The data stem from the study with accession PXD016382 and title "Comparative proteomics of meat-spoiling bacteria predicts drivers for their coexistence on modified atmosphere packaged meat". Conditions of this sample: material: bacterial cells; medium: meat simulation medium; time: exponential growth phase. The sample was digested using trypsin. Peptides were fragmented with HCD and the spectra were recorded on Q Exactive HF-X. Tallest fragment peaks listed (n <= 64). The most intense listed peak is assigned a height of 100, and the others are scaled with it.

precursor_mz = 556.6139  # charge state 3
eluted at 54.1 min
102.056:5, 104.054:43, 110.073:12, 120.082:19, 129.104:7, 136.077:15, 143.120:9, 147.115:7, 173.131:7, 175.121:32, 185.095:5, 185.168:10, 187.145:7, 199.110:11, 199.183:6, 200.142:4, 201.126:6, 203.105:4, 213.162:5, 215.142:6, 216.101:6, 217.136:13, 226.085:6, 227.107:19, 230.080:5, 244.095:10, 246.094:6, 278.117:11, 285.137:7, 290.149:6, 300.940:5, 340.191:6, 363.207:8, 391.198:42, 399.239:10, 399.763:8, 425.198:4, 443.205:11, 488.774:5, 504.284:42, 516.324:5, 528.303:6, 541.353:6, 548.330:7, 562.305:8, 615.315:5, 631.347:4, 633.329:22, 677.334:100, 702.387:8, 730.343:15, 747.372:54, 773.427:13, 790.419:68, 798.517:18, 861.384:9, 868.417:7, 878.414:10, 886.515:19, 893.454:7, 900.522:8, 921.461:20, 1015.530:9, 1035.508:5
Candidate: REIYDLMNELTDR [firm]
Mods: none
Chemical formula: C70H114N20O25S
Theoretical neutral mass: 1666.7985 Da
Mass error: +12.8 ppm
Explained intensity: 62%
Cleavages seen: 10 of 12
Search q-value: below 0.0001
Order taken from the database: R1-I3
Peak assignments:
175.121,y1
290.149,y2
391.198,y3
504.284,y4
633.329,y5
747.372,y6
878.414,y7
399.239,b3
562.305,b4
677.334,b5
790.419,b6
921.461,b7
1035.508,b8
615.315,y5-H2O
730.343,y6-NH3
861.384,y7-NH3
187.145,int(LT-CO)
215.142,int(LT)
216.101,int(NE-CO)
226.085,int(NE-H2O)
244.095,int(NE)
246.094,int(MN)
102.056,imm E
104.054,imm M
136.077,imm Y